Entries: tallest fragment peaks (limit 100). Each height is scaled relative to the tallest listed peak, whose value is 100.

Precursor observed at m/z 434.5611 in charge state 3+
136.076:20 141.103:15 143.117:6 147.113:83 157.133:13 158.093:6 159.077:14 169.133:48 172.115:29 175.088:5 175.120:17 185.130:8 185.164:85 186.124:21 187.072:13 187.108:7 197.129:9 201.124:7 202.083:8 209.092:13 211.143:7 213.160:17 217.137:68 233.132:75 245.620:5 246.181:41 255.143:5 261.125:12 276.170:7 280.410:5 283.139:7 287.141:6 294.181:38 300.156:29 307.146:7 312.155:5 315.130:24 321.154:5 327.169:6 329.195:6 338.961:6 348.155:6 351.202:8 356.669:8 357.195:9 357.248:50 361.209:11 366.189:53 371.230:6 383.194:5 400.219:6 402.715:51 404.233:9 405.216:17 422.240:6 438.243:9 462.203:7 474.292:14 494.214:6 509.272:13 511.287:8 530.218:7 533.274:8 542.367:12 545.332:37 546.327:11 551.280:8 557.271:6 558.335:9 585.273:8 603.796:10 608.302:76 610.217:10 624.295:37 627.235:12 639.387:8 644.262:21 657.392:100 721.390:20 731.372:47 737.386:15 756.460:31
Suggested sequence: DDKGNNIALDVK
Conf.: 90%
Alternative assignments: none found
Modifications: none | Elemental formula: C54H92N16O21 | Calculated monoisotopic mass: 1300.6623 Da | Precursor mass error: -0.6 ppm | Share of listed intensity explained: 14% | Species: Cupriavidus metallidurans | Residues whose order the peaks leave open: D1-N5
Explained peaks: 147.113 [y1]; 246.181 [y2]; 361.209 [y3]; 474.292 [y4]; 530.218 [b5]; 545.332 [y5]; 627.235 [b6-NH3]; 644.262 [b6]

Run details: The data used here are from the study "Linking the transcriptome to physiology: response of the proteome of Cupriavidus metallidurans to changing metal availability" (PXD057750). The sample is from Cupriavidus metallidurans CH34. Proteins were proteolysed with trypsin. The measurements used Orbitrap Exploris 480 as the mass spectrometer and HCD for fragmentation.